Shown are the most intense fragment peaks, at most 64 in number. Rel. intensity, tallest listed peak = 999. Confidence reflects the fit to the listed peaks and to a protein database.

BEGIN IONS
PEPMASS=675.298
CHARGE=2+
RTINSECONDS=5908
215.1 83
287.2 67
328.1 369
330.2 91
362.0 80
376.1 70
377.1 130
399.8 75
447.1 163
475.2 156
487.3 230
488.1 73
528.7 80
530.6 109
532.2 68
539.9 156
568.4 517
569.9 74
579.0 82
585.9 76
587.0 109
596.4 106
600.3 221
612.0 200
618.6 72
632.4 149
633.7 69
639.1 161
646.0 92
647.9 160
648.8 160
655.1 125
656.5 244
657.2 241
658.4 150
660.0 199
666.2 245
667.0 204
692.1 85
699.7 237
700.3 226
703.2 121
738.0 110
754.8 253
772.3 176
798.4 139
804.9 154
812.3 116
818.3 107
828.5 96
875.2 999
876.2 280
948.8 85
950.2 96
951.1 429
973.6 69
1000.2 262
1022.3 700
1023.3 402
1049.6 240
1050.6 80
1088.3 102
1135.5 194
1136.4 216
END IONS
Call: VDIFGDYYDDK, 99%
Formula: C62H84N12O22; Precursor neutral mass: 1348.581 Da; Stretches of unproven order: V1-D2, D10-K11
Ion assignments:
377.1	y3+ +DDK
539.9	y4+ +Y
703.2	y5+ +Y
818.3	y6+ +D
875.2	y7+ +G
1022.3	y8+ +F
1135.5	y9+ +I
568.4	y9++
215.1	b2+ +VD
328.1	b3+ +I
475.2	b4+ +F
532.2	b5+ +G
973.6	b8+ +DYY
1088.3	b9+ +D
447.1	a4+
666.2	precursor-H2O++
876.2	y7+ M+1
1023.3	y8+ M+1

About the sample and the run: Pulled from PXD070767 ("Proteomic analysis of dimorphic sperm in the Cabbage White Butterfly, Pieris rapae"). Source species: Pieris rapae rapae. Sperm from ejaculatory duct separated by panning in PBS with protease inhibitor, pelleted; tryptic peptides on 50 cm PepMap C18, 240 min gradient, Orbitrap Fusion Lumos DDA positive mode, CID MS2; label-free quantification in Proteome Discoverer 2.4. Sample conditions: health: wild-caught adult male. Digestion of the proteins employed trypsin. Which instrument and fragmentation? Orbitrap Fusion Lumos and CID. MS2 resolution: low (0.5 m/z tolerance).